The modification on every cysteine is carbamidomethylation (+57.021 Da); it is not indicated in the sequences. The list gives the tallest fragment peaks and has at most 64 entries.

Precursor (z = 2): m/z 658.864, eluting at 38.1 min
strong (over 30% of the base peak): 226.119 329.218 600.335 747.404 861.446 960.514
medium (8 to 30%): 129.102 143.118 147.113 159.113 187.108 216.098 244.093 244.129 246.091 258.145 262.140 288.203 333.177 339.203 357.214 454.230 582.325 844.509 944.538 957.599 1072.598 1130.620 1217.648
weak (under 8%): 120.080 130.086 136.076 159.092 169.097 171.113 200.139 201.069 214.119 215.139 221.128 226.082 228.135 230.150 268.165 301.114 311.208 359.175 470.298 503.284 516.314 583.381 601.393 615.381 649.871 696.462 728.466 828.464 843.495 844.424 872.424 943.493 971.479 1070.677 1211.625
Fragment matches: 600.335 = y6, 960.514 = y9, 861.446 = y8, 329.218 = a4, 226.119 = b3-H2O, 747.404 = y7, 244.129 = b3, 357.214 = b4, 1130.620 = y11, 454.230 = internal PGLAD, 258.145 = internal SGI, 143.118 = internal GI-CO, 159.113 = a2, 262.140 = y2, 339.203 = b4-H2O, 147.113 = y1, 1217.648 = y12, 187.108 = b2, 129.102 = y1-H2O, 333.177 = y3, 582.325 = y6-H2O, 171.113 = internal GI, 214.119 = internal VN, 943.493 = y9-NH3, 503.284 = y5, 844.424 = y8-NH3, 130.086 = y1-NH3, 169.097 = b2-H2O, 268.165 = internal PGL, 120.080 = Imm-F
Best candidate: VSGIVNFPGLADK
Posterior probability: 0.99
Other possibilities: none found
PTMs: none; Bonds covered: 11 of 12; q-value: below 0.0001; Species: Flavobacterium johnsoniae; Precursor neutral mass: 1315.713 Da; Stretches of unproven order: G9-L10
Probable co-eluting peptide: NEGATDLVLDLR, 2+, precursor 658.35. Ions: 244.093 = b2, 288.203 = y2, 301.114 = b3, 516.314 = y4, 615.381 = y5, 728.466 = y6, 843.495 = y7, 944.538 = y8, 1072.598 = y10

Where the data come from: Sample: Flavobacterium johnsoniae UW101. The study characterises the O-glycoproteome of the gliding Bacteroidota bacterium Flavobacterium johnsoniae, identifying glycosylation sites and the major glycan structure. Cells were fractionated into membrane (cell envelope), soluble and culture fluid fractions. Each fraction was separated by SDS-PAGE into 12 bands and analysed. Experimental condition: strain: UW101; extract: SDS-PAGE gel bands, trypsin digest. enzyme=trypsin. The spectra were recorded on Orbitrap Fusion Lumos.